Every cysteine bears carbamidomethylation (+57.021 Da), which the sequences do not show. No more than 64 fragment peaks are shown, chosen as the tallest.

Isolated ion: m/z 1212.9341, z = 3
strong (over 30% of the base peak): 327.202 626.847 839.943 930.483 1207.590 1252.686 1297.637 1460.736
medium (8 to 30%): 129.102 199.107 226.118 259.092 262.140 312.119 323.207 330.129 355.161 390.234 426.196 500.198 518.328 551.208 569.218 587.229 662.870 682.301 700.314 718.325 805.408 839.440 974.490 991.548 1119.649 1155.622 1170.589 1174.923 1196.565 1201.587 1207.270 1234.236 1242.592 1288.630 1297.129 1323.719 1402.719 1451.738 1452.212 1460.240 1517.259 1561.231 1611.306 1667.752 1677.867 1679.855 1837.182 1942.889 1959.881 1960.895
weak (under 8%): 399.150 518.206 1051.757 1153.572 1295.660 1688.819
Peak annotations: y2 at 262.14, y3 at 390.23, y4 at 518.33, y8 at 930.48, y10 at 1155.62, y11 at 1252.69, y11 2+ at 626.85, y12 at 1323.72, y15 at 1677.87, y15 2+ at 839.44, y25 2+ at 1297.13, y28 2+ at 1460.24, b2 at 259.09, b3 at 330.13, b5 at 518.21, b7 at 718.33, b20 at 1959.88, y18-NH3 2+ at 974.49, y25-NH3 2+ at 1288.63, y27-H2O 2+ at 1402.72, y28-NH3 2+ at 1451.74, b3-H2O at 312.12, b4-H2O at 399.15, b5-H2O at 500.20, b6-H2O at 587.23, b7-H2O at 700.31, b20-NH3 at 1942.89, p-NH3 3+ at 1207.27, int PT at 199.11, int PQ at 226.12, int PPK at 323.21, int PTK at 327.20, int EPQ at 355.16, int PQEA at 426.20, y15 2+ 13C at 839.94, y28 2+ 13C at 1460.74, b20 13C at 1960.90
Plausible peptides:
1. EEASTSLPTKPTQGASSASEPQEAPPKPAEDKKKD: probable
Modified residues: none; Theoretical neutral mass: 3635.7802 Da; Precursor mass error: +0.1 ppm; Matched intensity: 67%; Cleavages seen: 13 of 34; From protein: Putative lipid scramblase CLPTM1 (CLPTM1, O96005); Organism: Homo sapiens; Order not fixed by the main ion series: S4-T5, S6-L7, P8-K10, P11-E20, P21-E23, P26-K27, P28-D31, K34-D35

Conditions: In terms of species, the sample is from Homo sapiens. Acquired with HCD fragmentation.